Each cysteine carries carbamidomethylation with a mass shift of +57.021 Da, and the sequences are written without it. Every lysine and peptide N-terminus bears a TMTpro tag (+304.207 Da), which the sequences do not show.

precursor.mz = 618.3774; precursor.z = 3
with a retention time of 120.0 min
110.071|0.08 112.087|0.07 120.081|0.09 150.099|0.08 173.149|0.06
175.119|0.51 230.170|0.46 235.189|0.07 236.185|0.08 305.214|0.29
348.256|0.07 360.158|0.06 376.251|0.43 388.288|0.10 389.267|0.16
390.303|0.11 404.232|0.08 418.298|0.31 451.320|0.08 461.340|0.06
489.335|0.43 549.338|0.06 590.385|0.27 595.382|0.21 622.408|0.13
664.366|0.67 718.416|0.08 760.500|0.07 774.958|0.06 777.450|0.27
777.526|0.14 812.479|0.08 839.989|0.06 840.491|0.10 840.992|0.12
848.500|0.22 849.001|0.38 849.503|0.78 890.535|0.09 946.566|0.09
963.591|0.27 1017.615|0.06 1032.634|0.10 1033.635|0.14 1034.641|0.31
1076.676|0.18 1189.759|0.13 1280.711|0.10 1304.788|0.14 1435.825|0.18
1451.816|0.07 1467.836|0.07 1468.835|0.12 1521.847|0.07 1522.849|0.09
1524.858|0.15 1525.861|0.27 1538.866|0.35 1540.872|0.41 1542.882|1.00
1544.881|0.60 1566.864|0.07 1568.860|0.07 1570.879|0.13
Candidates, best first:
* LMDLLGEGLKR (firm)
PTMs: only the fixed ones | Molecular formula: C70[13C]14H147N17[15N]4O22S | Error: +0.1 ppm | Bonds covered: 7 of 10 | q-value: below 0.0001 | From protein: Arginine--tRNA ligase, cytoplasmic (RARS1, P54136) | Protein's organism: Homo sapiens
Fragment matches: 112.087 imm(R-NH3), 175.119 y(1), 305.214 intact tag, 360.158 internal MDL, 389.267 y(4)++, 390.303 a(1), 418.298 b(1), 549.338 b(2), 595.382 y(8)++, 664.366 b(3), 718.416 y(10)++, 760.500 y(4)-NH3, 777.450 b(4), 777.526 y(4), 890.535 b(5), 946.566 y(6)-NH3, 963.591 y(6), 1076.676 y(7), 1189.759 y(8), 1304.788 y(9), 1435.825 y(10)

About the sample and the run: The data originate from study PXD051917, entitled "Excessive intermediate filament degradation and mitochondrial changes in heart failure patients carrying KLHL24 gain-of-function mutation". Biological source: Homo sapiens. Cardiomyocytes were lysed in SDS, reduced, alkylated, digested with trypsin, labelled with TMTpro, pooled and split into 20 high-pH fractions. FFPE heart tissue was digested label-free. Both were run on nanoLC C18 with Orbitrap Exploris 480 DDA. Enzyme: trypsin. MS/MS on Orbitrap Exploris 480, fragmentation by HCD.